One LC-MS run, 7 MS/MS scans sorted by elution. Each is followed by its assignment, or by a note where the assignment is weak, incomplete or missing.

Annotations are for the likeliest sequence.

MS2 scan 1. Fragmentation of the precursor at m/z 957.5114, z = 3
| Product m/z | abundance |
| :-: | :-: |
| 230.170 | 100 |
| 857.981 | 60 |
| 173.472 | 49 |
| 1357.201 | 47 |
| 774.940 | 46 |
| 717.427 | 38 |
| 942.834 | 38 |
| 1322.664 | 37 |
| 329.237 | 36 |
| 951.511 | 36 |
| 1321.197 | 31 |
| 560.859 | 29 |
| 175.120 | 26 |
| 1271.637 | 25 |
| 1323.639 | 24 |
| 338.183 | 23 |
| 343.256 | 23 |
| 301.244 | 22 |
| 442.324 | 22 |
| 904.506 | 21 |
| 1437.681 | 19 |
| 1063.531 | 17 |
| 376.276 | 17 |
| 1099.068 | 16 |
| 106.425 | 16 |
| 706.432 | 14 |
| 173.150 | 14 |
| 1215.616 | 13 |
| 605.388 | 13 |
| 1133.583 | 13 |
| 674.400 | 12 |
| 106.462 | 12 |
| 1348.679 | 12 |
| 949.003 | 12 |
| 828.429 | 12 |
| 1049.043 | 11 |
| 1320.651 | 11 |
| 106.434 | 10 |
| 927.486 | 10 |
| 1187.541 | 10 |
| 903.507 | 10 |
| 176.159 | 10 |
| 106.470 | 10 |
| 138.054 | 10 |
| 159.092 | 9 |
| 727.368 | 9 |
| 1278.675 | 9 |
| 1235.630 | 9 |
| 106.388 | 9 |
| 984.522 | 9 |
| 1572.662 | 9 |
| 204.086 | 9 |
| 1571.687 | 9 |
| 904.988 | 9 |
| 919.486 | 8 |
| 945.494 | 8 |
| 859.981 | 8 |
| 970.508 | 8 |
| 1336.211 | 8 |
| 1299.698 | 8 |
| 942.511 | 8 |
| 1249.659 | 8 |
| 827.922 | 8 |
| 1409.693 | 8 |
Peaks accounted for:
  230.170 intact tag
  774.940 b9^2+
  717.427 b8^2+
  1322.664 y11
  329.237 b1
  951.511 parent-18^3+
  175.120 y1
  1271.637 y19^2+
  301.244 a1
  442.324 b2
  904.506 b12^2+
  1437.681 y12
  1063.531 y8
  1099.068 b15^2+
  706.432 b4
  605.388 b3
  1133.583 y17^2+
  674.400 y5
  1348.679 b19^2+
  903.507 y7
  159.092 Imm-W
  1235.630 y10
  984.522 b13^2+
  859.981 b11-18^2+
Top hit: [TMT6plex]-VLYTK[TMT6plex]PTD[Carbamidomethyl]DSTAC[Carbamidomethyl]QTWLTVR
Certainty: moderate
Other candidates: none in contention

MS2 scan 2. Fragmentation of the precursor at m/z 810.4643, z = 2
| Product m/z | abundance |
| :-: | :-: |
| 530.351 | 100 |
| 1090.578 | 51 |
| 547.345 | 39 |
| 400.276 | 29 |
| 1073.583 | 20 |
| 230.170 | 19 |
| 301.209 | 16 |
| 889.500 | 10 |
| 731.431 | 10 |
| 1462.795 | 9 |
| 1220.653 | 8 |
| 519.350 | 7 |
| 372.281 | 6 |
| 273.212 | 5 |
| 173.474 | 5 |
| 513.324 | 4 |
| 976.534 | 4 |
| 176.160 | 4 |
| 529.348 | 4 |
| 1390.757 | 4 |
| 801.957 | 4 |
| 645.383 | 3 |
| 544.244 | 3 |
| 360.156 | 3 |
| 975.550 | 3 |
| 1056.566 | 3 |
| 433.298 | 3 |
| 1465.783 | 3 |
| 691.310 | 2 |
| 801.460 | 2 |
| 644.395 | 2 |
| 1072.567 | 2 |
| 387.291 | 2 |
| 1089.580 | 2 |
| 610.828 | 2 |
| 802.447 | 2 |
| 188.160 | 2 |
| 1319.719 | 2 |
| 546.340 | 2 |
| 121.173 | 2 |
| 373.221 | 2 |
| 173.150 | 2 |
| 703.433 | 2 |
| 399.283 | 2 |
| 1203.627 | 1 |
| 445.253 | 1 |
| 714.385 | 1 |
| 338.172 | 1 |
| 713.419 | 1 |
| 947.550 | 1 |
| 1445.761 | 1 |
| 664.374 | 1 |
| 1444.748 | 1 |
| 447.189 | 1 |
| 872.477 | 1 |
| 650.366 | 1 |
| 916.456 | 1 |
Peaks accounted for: no ion series assigned
Top hit: no peptide assigned

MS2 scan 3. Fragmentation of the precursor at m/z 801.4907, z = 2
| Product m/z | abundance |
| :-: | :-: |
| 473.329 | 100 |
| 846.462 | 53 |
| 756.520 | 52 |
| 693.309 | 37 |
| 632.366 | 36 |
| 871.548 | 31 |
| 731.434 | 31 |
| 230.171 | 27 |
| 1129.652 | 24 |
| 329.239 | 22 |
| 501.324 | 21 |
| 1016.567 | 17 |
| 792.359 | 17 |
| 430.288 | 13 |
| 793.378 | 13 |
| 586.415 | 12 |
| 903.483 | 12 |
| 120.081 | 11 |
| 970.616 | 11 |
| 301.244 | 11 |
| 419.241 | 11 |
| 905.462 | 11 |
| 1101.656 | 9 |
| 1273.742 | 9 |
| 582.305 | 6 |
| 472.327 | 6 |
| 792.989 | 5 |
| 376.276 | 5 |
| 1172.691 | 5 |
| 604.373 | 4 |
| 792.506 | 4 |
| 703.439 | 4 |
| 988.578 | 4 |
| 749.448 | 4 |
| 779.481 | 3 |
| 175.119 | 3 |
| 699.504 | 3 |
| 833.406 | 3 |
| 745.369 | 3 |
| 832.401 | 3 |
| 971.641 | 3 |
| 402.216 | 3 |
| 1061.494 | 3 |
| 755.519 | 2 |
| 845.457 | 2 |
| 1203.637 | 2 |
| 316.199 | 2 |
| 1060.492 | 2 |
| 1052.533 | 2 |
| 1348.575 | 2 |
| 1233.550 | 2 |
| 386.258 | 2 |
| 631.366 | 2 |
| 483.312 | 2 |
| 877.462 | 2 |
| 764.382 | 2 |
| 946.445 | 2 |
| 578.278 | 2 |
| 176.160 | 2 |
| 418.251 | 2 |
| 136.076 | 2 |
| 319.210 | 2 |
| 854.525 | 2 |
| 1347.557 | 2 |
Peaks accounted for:
  473.329 y2
  846.462 b6
  756.520 y5
  632.366 b4
  871.548 y6
  731.434 b5
  230.171 intact tag
  1129.652 b9
  329.239 b1
  501.324 b3
  1016.567 b8
  430.288 b2
  586.415 y3
  903.483 b7
  970.616 y7
  301.244 a1
  1101.656 y8
  1273.742 y10
  376.276 y1
  1172.691 y9
  604.373 a4
  703.439 a5
  988.578 a8
  699.504 y4
  483.312 b3-18
  854.525 y6-17
Top hit: [TMT6plex]-VTAMVN[Deamidated]GLLPK[TMT6plex]
Certainty: very high
Other candidates: none in contention

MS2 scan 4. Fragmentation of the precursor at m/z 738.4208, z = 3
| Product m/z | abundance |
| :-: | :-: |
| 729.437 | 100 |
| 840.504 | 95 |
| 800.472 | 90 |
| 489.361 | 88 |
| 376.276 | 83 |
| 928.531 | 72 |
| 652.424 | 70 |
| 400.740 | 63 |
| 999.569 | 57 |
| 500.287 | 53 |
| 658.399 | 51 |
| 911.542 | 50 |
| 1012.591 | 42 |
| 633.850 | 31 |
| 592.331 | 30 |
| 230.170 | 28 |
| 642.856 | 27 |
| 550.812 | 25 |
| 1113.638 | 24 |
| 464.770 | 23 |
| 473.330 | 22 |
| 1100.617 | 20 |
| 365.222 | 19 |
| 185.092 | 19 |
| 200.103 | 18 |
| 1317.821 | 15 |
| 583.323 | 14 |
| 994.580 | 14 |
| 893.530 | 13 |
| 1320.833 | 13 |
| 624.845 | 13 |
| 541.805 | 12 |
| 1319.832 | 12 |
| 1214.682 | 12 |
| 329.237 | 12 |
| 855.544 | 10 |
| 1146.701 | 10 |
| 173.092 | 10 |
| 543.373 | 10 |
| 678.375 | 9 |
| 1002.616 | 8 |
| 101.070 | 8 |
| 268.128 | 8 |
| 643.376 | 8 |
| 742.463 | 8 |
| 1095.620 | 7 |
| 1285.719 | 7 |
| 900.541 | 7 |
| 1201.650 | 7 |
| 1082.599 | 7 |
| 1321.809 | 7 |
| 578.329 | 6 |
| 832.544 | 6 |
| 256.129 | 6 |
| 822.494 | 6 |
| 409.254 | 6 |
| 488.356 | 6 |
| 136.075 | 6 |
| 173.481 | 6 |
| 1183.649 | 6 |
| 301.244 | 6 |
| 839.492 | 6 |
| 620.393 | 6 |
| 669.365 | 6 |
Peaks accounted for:
  729.437 b5
  840.504 y5
  800.472 b6
  489.361 y2
  376.276 y1
  928.531 b7
  652.424 y3
  999.569 b8
  658.399 b4
  911.542 y6
  1012.591 y7
  230.170 intact tag
  1113.638 y8
  1100.617 b9
  200.103 int AQ
  994.580 y7-18
  893.530 y6-18
  1214.682 y9
  173.092 int AT
  543.373 b3
  101.070 Imm-Q
  1095.620 y8-18
  1285.719 y10
  900.541 a7
  1082.599 b9-18
  822.494 y5-18
  136.075 Imm-Y
  1183.649 b10-18
Top hit: [TMT6plex]-LTVN[Deamidated]AAQATTTATSYLK[TMT6plex]
Certainty: very high
Other candidates: none in contention

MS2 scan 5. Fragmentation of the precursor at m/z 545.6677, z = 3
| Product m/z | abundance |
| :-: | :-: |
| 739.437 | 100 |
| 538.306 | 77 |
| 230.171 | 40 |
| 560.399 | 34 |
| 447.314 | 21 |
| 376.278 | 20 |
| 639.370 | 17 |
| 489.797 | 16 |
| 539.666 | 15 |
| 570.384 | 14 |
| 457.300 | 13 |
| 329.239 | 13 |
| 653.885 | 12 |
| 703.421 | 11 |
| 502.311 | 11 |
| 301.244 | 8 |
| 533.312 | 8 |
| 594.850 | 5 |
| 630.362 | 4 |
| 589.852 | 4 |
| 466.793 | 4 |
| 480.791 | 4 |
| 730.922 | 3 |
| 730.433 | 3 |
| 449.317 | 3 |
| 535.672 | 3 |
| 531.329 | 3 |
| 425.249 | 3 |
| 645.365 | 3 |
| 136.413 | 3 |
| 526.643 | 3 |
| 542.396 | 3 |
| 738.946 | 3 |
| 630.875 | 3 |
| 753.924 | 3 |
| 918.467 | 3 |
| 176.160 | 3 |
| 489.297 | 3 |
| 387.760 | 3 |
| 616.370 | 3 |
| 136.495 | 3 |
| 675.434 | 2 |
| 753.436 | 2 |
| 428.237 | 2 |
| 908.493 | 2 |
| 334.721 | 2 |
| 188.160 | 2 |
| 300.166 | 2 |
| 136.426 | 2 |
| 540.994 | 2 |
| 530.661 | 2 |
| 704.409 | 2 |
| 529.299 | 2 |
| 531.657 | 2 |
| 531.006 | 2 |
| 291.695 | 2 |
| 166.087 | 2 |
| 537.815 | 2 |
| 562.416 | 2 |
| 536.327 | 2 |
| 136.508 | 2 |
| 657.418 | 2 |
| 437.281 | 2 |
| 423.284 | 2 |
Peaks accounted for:
  230.171 intact tag
  560.399 y3
  447.314 y2
  376.278 y1
  539.666 parent-18^3+
  570.384 b3
  457.300 b2
  329.239 b1
  653.885 y10^2+
  301.244 a1
  533.312 y8^2+
  589.852 y9^2+
  645.365 y10-17^2+
Top hit: [TMT6plex]-VQLPIASDLAK[TMT6plex] with a sodium ion in place of a proton (+21.982 Da); the site is not settled
Certainty: high
Other candidates: none in contention

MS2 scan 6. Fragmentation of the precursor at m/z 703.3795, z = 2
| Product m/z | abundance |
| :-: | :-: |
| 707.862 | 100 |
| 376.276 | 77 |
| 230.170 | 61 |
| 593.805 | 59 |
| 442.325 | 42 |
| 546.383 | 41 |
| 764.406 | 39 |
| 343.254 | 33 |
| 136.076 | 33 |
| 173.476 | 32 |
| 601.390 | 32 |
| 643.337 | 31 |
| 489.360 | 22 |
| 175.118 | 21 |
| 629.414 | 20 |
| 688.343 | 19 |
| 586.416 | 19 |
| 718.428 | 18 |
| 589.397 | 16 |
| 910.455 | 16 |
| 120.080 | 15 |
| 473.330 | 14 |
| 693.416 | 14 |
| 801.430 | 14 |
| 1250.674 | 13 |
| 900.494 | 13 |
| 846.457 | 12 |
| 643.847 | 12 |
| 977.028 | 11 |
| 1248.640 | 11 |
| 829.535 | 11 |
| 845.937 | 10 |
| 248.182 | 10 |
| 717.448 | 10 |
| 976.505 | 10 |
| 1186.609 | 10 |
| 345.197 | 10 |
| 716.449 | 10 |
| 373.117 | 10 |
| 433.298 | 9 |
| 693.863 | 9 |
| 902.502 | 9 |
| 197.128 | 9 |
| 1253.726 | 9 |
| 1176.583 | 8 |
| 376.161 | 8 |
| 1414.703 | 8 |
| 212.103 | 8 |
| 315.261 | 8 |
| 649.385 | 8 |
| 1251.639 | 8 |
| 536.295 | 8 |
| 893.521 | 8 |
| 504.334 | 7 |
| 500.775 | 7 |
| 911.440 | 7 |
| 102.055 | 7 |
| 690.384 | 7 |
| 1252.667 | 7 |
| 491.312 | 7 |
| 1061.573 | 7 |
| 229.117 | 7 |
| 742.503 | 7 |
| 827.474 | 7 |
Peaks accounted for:
  230.170 intact tag
  175.118 y1
  688.343 b4
  718.428 y5
  801.430 b5
  900.494 b6
  345.197 b1
  376.161 y2-17
  102.055 Imm-E
  1061.573 y8
Top hit: [TMT6plex]-DVEDLVLW[Dioxidation]R
Certainty: low
Other candidates: none in contention

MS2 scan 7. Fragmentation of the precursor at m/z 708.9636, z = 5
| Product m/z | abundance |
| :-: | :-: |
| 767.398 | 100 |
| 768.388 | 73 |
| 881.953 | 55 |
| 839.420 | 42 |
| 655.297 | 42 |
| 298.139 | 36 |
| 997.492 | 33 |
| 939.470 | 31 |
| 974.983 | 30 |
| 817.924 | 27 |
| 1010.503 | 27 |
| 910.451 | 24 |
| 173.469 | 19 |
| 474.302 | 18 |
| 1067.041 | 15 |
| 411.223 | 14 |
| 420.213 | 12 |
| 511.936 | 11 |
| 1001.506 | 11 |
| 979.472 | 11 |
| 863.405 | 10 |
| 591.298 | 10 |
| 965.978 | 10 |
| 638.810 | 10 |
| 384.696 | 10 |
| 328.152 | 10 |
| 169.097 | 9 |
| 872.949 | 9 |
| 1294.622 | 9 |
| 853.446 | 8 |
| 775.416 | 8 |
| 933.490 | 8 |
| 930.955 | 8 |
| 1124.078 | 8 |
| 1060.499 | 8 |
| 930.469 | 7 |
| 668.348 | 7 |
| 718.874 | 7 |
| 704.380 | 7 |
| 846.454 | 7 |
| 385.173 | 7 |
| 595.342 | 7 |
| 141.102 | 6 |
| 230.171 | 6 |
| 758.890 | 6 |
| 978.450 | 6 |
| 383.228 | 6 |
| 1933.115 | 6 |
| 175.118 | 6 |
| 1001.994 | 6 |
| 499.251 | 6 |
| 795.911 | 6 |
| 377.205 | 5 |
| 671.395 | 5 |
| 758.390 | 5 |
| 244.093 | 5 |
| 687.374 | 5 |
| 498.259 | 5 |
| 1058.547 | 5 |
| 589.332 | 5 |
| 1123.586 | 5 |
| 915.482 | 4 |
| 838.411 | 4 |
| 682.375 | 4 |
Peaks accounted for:
  767.398 y11^2+
  768.388 b4
  881.953 y14^2+
  839.420 b5
  655.297 b3
  298.139 int PAE
  997.492 b7
  939.470 y15^2+
  974.983 y16^2+
  817.924 y12^2+
  1010.503 y17^2+
  910.451 b6
  474.302 y4
  1067.041 y18^2+
  411.223 int PAEI
  511.936 y11^3+
  1001.506 y17-18^2+
  979.472 b7-18
  863.405 y7
  591.298 b3-64
  965.978 y16-18^2+
  169.097 int PA
  872.949 y14-18^2+
  1294.622 b10
  853.446 y13^2+
  775.416 b5-64
  933.490 b7-64
  930.955 y15-17^2+
  930.469 y15-18^2+
  668.348 y9^2+
  718.874 y10^2+
  704.380 b4-64
  846.454 b6-64
  385.173 int SPAE
  595.342 int PAEILA
  141.102 int PA-28
  230.171 intact tag
  758.890 y11-17^2+
  175.118 y1
  1001.994 y17-17^2+
  377.205 b1
  671.395 int PTK[TMT6plex]D
  758.390 y11-18^2+
  244.093 int ADG
  589.332 y5
  1123.586 y19^2+
Top hit: [TMT6plex]-M[Oxidation]YDLAASPAEILAADGATPTK[TMT6plex]DNC[Carbamidomethyl]DSVIR at M+1
Certainty: very high
Other candidates: none in contention

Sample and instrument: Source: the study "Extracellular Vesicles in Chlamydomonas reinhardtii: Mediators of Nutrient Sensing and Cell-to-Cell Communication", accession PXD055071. The sample originates from Chlamydomonas reinhardtii. Sample conditions: material: extracellular vesicles from culture medium. Proteolysis was carried out with trypsin. Mass spectrometer Orbitrap Fusion, fragmentation HCD.